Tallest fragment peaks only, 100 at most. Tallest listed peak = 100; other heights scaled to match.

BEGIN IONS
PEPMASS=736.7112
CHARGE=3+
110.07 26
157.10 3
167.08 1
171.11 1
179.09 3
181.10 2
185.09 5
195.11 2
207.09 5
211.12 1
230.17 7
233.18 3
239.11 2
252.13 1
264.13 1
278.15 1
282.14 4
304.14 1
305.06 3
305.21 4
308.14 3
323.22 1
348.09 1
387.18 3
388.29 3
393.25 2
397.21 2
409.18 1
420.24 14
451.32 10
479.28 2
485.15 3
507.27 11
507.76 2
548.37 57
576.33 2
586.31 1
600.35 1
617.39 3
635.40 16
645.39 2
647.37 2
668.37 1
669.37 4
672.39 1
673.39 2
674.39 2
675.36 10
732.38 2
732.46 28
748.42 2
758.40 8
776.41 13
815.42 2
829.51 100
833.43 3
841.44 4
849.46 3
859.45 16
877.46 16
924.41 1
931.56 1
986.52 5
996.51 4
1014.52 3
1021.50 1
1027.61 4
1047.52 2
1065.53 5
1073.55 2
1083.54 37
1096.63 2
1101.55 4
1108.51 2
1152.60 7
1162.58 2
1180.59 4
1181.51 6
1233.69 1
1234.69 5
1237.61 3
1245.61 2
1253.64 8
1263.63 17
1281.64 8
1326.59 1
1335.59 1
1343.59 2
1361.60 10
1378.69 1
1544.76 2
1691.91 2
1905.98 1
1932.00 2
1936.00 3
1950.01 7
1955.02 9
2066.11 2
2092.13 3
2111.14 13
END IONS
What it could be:
* [TMTpro]-DSPATTHS[Phospho]PTPPSPK[TMTpro] (prob. 98%)
Molecular formula: C81[13C]14H153N20[15N]4O33P | Precursor error: -0.1 ppm | Matched intensity: 72% | Protein's organism: Homo sapiens
Assigned peaks: y_1 at 451.32; y_2 at 548.37; y_3 at 635.40; y_4 at 732.46; y_5 at 829.51; y_7 at 1027.61; b_1 at 420.24; b_2 at 507.27; b_4 at 675.36; b_5 at 776.41; b_6 at 877.46; b_7 at 1014.52; b_7(2+) at 507.76; b_8 at 1181.51; y_3-H2O at 617.39; y_8-H3PO4 at 1096.63; y_9-H3PO4 at 1233.69; b_3-H2O at 586.31; b_5-H2O at 758.40; b_6-H2O at 859.45; b_7-H2O at 996.51; b_8-H3PO4 at 1083.54; b_9-H3PO4 at 1180.59; b_10-H3PO4 at 1281.64; b_10-H2O at 1361.60; b_11-H3PO4 at 1378.69; a_2 at 479.28; a_3 at 576.33; a_4 at 647.37; a_5 at 748.42; a_6 at 849.46; a_7 at 986.52; int SP-CO at 157.10; int SP-H2O at 167.08; int SP at 185.09; int PP at 195.11; int TH-CO at 211.12; int TH at 239.11; int PPS-H2O at 264.13; int PPS at 282.14; int HS[Phospho] at 305.06; Imm-H at 110.07; whole tag at 305.21

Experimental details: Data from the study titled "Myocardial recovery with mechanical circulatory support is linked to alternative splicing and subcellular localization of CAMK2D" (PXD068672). Organism(s): Homo sapiens. Experimental condition: material: left ventricular myocardium. Enzyme used for proteolysis: trypsin. Spectra were acquired on Q Exactive HF-X. Processing: isotope clusters collapsed and converted to charge 1; other peaks left as measured.